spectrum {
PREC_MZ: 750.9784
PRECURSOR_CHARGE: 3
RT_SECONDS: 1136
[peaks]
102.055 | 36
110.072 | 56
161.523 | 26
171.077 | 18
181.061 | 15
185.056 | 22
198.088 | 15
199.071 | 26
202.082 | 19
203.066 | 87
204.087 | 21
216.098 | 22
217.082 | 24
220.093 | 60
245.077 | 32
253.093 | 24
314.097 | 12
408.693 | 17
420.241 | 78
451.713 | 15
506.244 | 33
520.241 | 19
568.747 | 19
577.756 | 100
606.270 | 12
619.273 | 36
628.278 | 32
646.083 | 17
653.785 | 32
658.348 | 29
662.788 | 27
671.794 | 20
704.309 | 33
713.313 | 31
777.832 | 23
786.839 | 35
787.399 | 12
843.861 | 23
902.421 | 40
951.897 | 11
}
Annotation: 577.756: b7(2+); 203.066: y2-NH3; 420.241: b1; 220.093: y2; 110.072: H immonium; 902.421: b5; 619.273: b8-H2O(2+); 102.055: E immonium; 786.839: b11(2+); 245.077: int(ED); 628.278: b8(2+); 713.313: b10-H2O(2+); 658.348: b3; 662.788: b9-H2O(2+); 199.071: int(DT-H2O); 217.082: int(DT); 253.093: int(DH); 777.832: b11-H2O(2+); 843.861: b12(2+); 216.098: int(NT); 671.794: b9(2+); 520.241: b6(2+); 202.082: y2-H2O; 568.747: b7-H2O(2+); 451.713: b5(2+); 198.088: int(NT-H2O); 951.897: b14(2+)
First choice: (+304.21)-DTHEDHDTSTENTDESN (confident, 99%)
PTMs: a TMTpro tag on the N-terminus; Chemical formula: C81[13C]7H132N24[15N]2O43; Monoisotopic mass: 2249.9117 Da; Share of listed intensity explained: 78%; Backbone bonds with an ion: 11 of 16; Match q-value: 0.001; Source protein: Ran-specific GTPase-activating protein (RANBP1, P43487); Residues: 6-22; Protein's organism: Homo sapiens; Measured neutral mass: 2249.913 Da; Termini: one end was not made by the enzyme; Residues the ladder does not order: T2-H3, E4-D5, T10-E11, T13-D14, S16-N17

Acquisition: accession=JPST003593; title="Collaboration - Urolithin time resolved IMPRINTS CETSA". Derived from Homo sapiens. Conditions of this sample: strain: HEK293; material: cells; fraction: 8. The proteins underwent trypsin digestion. Tandem mass spectra were obtained on Q Exactive by means of HCD fragmentation.